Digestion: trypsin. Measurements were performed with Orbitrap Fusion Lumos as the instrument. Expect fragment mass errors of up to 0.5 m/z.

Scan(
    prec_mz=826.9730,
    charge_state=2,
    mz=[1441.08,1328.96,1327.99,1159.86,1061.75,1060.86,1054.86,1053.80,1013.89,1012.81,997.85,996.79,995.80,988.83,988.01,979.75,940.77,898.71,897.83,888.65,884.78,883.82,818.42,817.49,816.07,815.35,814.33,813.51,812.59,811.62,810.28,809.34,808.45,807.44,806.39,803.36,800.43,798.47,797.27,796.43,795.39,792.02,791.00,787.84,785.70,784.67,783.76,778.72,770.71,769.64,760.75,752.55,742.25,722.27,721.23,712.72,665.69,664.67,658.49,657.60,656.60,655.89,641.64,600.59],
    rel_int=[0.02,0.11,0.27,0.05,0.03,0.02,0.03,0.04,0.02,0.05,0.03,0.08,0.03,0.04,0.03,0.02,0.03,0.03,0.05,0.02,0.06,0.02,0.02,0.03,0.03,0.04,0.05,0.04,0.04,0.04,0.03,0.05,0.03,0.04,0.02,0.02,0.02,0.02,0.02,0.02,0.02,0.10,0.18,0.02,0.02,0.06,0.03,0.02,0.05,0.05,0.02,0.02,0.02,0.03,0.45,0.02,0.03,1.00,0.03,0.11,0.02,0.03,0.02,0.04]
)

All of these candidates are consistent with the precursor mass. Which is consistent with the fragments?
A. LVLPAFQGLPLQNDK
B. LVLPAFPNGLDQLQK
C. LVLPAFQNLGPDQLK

C

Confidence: 99%
Matched peaks: y12²⁺ = 664.67, y13²⁺ = 721.23, y12 = 1327.99, y6 = 657.60, y12 iso1 = 1328.96, b9 = 996.79, y8 = 884.78, y9 = 1012.81, y10 = 1159.86, b7 = 769.64, b10 = 1053.80, y5 = 600.59, y9-NH3 = 995.80, y6 iso1 = 658.49, b10 iso1 = 1054.86, b9 iso1 = 997.85, y9 iso1 = 1013.89, b9-NH3 = 979.75, b6 = 641.64, b8 = 883.82, y13 = 1441.08